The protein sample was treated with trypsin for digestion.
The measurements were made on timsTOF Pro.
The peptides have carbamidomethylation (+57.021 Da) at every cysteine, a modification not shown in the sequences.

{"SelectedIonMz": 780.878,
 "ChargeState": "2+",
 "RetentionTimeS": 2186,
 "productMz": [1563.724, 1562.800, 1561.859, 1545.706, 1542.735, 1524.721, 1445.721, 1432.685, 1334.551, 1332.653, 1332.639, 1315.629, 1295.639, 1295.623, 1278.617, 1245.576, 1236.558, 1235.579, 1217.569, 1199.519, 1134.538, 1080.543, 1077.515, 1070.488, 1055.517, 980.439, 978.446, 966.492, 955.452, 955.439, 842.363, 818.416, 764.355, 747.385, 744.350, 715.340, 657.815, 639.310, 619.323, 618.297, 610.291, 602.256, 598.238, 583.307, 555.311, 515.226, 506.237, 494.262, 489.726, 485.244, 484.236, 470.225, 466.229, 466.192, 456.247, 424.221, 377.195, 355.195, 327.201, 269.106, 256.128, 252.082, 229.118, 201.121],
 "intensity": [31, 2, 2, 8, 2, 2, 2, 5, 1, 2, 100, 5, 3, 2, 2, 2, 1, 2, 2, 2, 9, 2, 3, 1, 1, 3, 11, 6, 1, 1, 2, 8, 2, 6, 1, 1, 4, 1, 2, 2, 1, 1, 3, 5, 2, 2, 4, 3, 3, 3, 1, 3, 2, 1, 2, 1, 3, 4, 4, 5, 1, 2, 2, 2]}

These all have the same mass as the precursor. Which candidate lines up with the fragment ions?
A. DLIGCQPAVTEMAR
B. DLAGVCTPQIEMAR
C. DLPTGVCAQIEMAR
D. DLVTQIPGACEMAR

Choose C, DLPTGVCAQIEMAR. The number of matched b and y ions is 7 for A, 9 for B, 17 for C and 6 for D.

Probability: 0.99
Peak identities:
m/z 377.195: y3 +MAR
m/z 506.237: y4 +E
m/z 619.323: y5 +I
m/z 747.385: y6 +Q
m/z 818.416: y7 +A
m/z 978.446: y8 +C
m/z 489.726: y8²⁺
m/z 1077.515: y9 +V
m/z 1134.538: y10 +G
m/z 1235.579: y11 +T
m/z 618.297: y11²⁺
m/z 1332.639: y12 +P
m/z 1445.721: y13 +L
m/z 229.118: b2 +DL
m/z 484.236: b5 +PTG
m/z 583.307: b6 +V
m/z 1055.517: b10
m/z 1217.569: y11-H2O
m/z 657.815: y12-H2O²⁺
m/z 466.229: b5-H2O
m/z 201.121: a2
m/z 456.247: a5
m/z 555.311: a6
m/z 256.128: internal PTG
m/z 355.195: internal PTGV
m/z 515.226: internal PTGVC